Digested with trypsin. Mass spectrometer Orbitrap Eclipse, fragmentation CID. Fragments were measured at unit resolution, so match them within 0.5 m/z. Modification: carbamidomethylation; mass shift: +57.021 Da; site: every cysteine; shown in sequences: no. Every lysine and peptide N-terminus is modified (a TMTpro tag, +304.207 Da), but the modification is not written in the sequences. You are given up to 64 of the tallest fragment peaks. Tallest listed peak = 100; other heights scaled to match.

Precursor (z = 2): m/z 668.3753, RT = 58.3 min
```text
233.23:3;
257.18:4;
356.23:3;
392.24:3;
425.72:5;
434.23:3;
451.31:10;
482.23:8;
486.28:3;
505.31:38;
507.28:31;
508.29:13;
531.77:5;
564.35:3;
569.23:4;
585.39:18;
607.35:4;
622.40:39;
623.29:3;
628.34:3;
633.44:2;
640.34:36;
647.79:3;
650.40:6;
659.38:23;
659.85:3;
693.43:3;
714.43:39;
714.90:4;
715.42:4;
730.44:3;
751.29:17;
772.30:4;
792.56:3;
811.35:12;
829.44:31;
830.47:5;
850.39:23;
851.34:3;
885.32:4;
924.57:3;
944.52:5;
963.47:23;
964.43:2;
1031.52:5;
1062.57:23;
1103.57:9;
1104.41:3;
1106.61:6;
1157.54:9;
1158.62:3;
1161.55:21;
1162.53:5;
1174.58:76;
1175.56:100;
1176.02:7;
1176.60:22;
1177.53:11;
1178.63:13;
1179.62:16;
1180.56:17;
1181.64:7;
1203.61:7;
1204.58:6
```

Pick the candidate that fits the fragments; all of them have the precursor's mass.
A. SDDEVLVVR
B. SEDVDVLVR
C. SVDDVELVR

Select A (SDDEVLVVR). Matching the b and y ions to the spectrum gives 13 for A, 6 for B and 5 for C.

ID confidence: 0.99
Peaks accounted for: {"y4": 486.28, "y5": 585.39, "y6": 714.43, "y7": 829.44, "y8": 944.52, "b1": 392.24, "b2": 507.28, "b3": 622.40, "b4": 751.29, "b5": 850.39, "b6": 963.47, "b7": 1062.57, "b8": 1161.55, "y2-NH3": 257.18, "y3-NH3": 356.23, "y7-H2O": 811.35, "prec-H2O²⁺": 659.38, "b2 M+1": 508.29, "b3 M+1": 623.29, "y7 M+1": 830.47, "b5 M+1": 851.34, "b6 M+1": 964.43, "b8 M+1": 1162.53}